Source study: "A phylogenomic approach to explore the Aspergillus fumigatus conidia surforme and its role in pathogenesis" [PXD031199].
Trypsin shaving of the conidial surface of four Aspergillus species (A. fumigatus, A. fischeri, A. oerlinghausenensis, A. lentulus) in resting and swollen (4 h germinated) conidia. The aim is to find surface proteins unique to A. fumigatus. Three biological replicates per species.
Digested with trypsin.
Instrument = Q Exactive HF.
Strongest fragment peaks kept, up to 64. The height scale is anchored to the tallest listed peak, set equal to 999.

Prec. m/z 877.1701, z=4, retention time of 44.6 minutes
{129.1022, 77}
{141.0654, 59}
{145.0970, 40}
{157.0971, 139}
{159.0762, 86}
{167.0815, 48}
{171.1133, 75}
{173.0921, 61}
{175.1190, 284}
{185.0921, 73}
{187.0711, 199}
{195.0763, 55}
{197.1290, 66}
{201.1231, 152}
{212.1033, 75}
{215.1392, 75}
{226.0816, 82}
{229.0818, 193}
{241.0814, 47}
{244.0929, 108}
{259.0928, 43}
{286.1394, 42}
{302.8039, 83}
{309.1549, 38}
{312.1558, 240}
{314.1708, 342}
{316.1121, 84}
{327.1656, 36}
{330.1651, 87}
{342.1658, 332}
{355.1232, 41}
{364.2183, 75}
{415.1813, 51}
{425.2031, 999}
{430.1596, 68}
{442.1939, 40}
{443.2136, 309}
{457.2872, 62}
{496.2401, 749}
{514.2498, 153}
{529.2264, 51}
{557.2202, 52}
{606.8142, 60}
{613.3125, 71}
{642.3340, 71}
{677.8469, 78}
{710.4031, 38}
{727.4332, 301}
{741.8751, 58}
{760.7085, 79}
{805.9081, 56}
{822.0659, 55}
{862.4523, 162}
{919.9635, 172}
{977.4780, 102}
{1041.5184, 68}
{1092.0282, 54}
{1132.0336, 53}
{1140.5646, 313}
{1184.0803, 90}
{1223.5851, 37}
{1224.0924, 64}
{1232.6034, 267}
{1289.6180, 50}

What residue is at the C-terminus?
Arginine [R].

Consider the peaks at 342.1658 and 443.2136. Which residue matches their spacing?
A difference of 101.0478 is observed; it matches threonine (T), residue mass 101.0477.

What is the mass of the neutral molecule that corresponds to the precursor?
Neutral mass: 3504.651 Da; formula: (m/z − 1.00728) × 4.

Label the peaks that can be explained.
129.1022 (internal-VG-CO) | 145.0970 (internal-TA-CO) | 157.0971 (internal-VG) | 159.0762 (internal-GE-CO) | 167.0815 (internal-PS-H2O) | 171.1133 (internal-AV) | 173.0921 (internal-TA) | 175.1190 (y1) | 185.0921 (internal-PS) | 187.0711 (internal-GE) | 197.1290 (internal-IT-H2O) | 212.1033 (internal-NP) | 215.1392 (internal-IT) | 226.0816 (internal-EN-H2O) | 229.0818 (b2) | 241.0814 (internal-EE-H2O) | 244.0929 (internal-EN) | 259.0928 (internal-EE) | 286.1394 (internal-VGE) | 309.1549 (internal-PTQ-H2O) | 312.1558 (internal-DIT-H2O) | 314.1708 (a3) | 316.1121 (internal-GEE) | 327.1656 (internal-PTQ) | 330.1651 (internal-DIT) | 342.1658 (b3) | 364.2183 (y6++) | 415.1813 (internal-VGEE) | 425.2031 (b4-H2O) | 430.1596 (internal-GEEN) | 442.1939 (internal-PTQD) | 443.2136 (b4) | 457.2872 (y4) | 496.2401 (b5-H2O) | 514.2498 (b5) | 557.2202 (internal-PTQDD) | 606.8142 (y12++) | 613.3125 (b6) | 642.3340 (y13++) | 677.8469 (y14++) | 710.4031 (y6-NH3) | 727.4332 (y6) | 741.8751 (y15++) | 760.7085 (y22+++) | 805.9081 (y16++) | 822.0659 (y24+++) | 862.4523 (y17++) | 919.9635 (y18++) | 977.4780 (y19++) | 1041.5184 (y20++) | 1092.0282 (y21++) | 1132.0336 (y22-NH3++) | 1140.5646 (y22++) | 1184.0803 (y23++) | 1223.5851 (y24-H2O++) | 1224.0924 (y24-NH3++) | 1232.6034 (y24++) | 1289.6180 (y25++)

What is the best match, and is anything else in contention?
[+42.0106]-ADITAVGEENPSPTQDDLQQAAGNGAADNRGPKR
ID confidence: 99%

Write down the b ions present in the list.
b2, b3, b4, b5 and b6.

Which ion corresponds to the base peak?
m/z 425.2031 = b4-H2O; the first 4 residues (ADIT), charge 1+ after loss of water.

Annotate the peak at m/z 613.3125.
The annotation at m/z 613.3125 is b6, which stands for the first 6 residues (ADITAV), charge 1+.

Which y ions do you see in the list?
y1, y4, y6, y12, y13, y14, y15, y16, y17, y18, y19, y20, y21, y22, y23, y24 and y25.